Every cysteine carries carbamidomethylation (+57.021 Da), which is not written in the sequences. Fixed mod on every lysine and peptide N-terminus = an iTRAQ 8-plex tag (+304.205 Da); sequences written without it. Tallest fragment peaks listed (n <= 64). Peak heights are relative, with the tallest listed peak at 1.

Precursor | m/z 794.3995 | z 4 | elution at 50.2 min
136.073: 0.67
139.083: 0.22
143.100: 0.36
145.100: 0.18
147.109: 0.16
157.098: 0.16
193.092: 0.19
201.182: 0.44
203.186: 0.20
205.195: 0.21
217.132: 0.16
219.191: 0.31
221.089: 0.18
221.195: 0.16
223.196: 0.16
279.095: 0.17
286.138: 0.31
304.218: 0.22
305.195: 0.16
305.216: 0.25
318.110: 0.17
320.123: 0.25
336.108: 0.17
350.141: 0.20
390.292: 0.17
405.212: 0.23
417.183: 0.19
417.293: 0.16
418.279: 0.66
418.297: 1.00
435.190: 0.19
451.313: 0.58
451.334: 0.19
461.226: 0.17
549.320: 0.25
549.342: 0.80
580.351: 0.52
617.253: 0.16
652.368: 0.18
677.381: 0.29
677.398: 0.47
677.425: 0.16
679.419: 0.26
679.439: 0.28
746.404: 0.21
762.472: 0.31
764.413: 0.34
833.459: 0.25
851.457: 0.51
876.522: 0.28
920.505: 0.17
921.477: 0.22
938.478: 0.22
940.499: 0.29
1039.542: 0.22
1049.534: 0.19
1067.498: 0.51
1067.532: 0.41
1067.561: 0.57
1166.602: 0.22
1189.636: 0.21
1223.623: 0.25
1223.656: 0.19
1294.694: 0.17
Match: IMQSSSEVGYDAMLGDFVNM(ox)VEK
Estimated confidence: fairly confident, 95%
Formula: C123[13C]14H220N32[15N]2O45S3; Monoisotopic mass: 3173.5544 Da; Share of listed intensity explained: 49%; Cleavages seen: 13 of 22; Protein match: 60 kDa heat shock protein, mitochondrial (A0ABI7YC12); Protein positions: 484-506; Organism: Felis catus; Measured neutral mass: 3173.569 Da
Fragment assignments:
m/z 136.07: imm Y
m/z 157.10: internal-VG
m/z 221.09: internal-GY
m/z 279.10: internal-YD
m/z 286.14: internal-EVG
m/z 318.11: internal-DAM
m/z 320.12: internal-GDF
m/z 418.30: b1
m/z 451.31: y1
m/z 549.34: b2
m/z 580.35: y2
m/z 677.40: b3
m/z 679.42: y3
m/z 746.40: b4-H2O
m/z 764.41: b4
m/z 833.46: b5-H2O
m/z 851.46: b5
m/z 921.48: b6-NH3
m/z 938.48: b6
m/z 940.50: y5
m/z 1039.54: a7
m/z 1049.53: b7-H2O
m/z 1067.53: b7
m/z 1166.60: b8
m/z 1223.62: b9
m/z 1294.69: y9-CH4SO

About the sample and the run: Origin (species): Felis catus. The sample: time: 7 days post-infection. Proteolysis was carried out with trypsin. The peptides were measured on TripleTOF 5600.